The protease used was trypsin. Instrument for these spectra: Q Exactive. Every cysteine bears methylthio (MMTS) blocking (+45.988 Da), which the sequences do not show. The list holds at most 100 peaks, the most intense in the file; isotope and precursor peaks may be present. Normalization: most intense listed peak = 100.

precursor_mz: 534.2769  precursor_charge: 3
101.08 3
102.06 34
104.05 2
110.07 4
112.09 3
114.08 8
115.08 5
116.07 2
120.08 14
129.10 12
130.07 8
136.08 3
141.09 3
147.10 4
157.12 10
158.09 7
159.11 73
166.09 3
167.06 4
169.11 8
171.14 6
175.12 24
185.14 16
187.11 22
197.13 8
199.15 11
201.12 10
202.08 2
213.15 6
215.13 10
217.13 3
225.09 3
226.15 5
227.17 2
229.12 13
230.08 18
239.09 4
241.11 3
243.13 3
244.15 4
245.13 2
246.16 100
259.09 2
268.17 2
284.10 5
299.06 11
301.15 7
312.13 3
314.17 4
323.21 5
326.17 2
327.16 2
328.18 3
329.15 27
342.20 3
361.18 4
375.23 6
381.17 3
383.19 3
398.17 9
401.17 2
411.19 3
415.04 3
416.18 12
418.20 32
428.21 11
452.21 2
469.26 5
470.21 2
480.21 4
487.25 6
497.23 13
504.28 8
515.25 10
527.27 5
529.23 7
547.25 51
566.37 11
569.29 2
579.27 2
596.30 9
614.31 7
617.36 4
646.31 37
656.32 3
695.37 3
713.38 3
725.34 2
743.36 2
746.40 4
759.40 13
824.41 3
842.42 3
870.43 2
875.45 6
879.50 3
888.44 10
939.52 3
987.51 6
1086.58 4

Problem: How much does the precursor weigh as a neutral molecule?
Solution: M = (m/z − 1.00728) × 3 = 1599.809 Da.

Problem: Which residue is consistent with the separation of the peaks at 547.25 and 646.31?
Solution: They sit 99.06 apart, and that matches valine (V) (residue mass 99.07).

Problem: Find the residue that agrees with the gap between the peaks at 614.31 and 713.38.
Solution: The distance between the peaks is 99.07, which fits the residue mass of valine (V), 99.07.

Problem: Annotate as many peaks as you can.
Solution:
246.16 → y2
547.25 → y5
646.31 → y6
102.06 → imm. E
418.20 → y4
329.15 → internal-VND
187.11 → b2
759.40 → y7
497.23 → b5-H2O
229.12 → internal-VE
416.18 → b4
428.21 → internal-VNDV
201.12 → internal-VE-CO
515.25 → b5
888.44 → y8
596.30 → b6-H2O
398.17 → b4-H2O
614.31 → b6
158.09 → y1-NH3
301.15 → b3
529.23 → y5-H2O
987.51 → y9
487.25 → a5
361.18 → y3
1086.58 → y10
695.37 → b7-H2O
713.38 → b7
842.42 → b8
112.09 → imm. R-NH3
824.41 → b8-H2O
870.43 → y8-H2O

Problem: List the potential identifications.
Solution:
- SVNDVVVEIVEGDAR, probability 99%

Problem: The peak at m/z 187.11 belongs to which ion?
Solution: Assignment for m/z 187.11: b2, i.e. the first 2 residues (SV), charge 1+.

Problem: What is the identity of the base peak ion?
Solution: The annotation at m/z 246.16 is y2, which stands for the last 2 residues (AR), charge 1+.